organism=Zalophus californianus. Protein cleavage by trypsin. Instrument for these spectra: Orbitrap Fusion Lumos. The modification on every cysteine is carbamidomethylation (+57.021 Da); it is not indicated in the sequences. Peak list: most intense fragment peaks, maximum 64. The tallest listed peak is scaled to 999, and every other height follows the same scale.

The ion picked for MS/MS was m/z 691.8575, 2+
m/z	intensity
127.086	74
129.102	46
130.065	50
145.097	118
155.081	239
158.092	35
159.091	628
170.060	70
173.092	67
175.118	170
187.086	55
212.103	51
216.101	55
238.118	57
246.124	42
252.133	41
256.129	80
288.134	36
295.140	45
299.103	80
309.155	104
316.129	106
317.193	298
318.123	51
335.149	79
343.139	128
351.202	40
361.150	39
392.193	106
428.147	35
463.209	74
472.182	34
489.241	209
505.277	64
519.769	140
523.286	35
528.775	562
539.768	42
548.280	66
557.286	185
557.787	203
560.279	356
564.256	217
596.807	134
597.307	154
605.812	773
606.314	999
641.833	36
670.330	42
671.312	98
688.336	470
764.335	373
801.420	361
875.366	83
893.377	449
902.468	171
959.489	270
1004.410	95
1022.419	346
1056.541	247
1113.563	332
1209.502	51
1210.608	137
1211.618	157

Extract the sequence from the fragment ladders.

Precursor: m/z 691.8575; charge: 2+; neutral mass: 1381.700 Da.

Series: y; read from: C-terminus; start: water plus a proton (19.018):
y1 175.118: +156.100 = R
y3 317.193: +142.075 = maybe A + A
y5 489.241: +172.048 = possibly D + G
y6 560.279: +71.038 = A
y7 688.336: +128.057 = Q
y8 801.420: +113.084 = L/I
y9 902.468: +101.048 = T
y10 959.489: +57.021 = G
y11 1056.541: +97.052 = P
y12 1113.563: +57.022 = G
y13 1210.608: +97.045 = P
Taking the last y ion from MH+ leaves 172.10 = possibly A + T

Putting the steps together: [172.10]PGPGTLQA[172.048][142.075]R. This is not a full sequence. L is written for L/I.

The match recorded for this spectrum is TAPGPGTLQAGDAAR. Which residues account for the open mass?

TA weighs 172.085, for the gap of 172.10.
GD weighs 172.048, for the gap of 172.048.
AA weighs 142.074, for the gap of 142.075.
The whole peptide comes to 1381.695 Da, against 1381.700 measured.

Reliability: very strong, 99%
Fragment annotation:
* 175.118 = y1
* 317.193 = y3
* 489.241 = y5
* 560.279 = y6
* 688.336 = y7
* 801.420 = y8
* 902.468 = y9
* 959.489 = y10
* 1056.541 = y11
* 528.775 = y11^2
* 1113.563 = y12
* 557.286 = y12^2
* 1210.608 = y13
* 605.812 = y13^2
* 173.092 = b2
* 158.092 = y1-NH3
* 670.330 = y7-H2O
* 671.312 = y7-NH3
* 519.769 = y11-H2O^2
* 548.280 = y12-H2O^2
* 596.807 = y13-H2O^2
* 155.081 = b2-H2O
* 252.133 = b3-H2O
* 309.155 = b4-H2O
* 145.097 = a2
* 212.103 = internal GPG
* 238.118 = internal PGT-H2O
* 256.129 = internal PGT
* 523.286 = internal PGPGTL
* 557.787 = y12^2 iso1
* 597.307 = y13-H2O^2 iso1
* 606.314 = y13^2 iso1
* 1211.618 = y13 iso1
Another precursor seems to contribute: SSWEEAETQCR (2+, m/z 691.79): y2 335.149, b3 361.150, y3 463.209, y4 564.256, y6 764.335, y7 893.377, y8 1022.419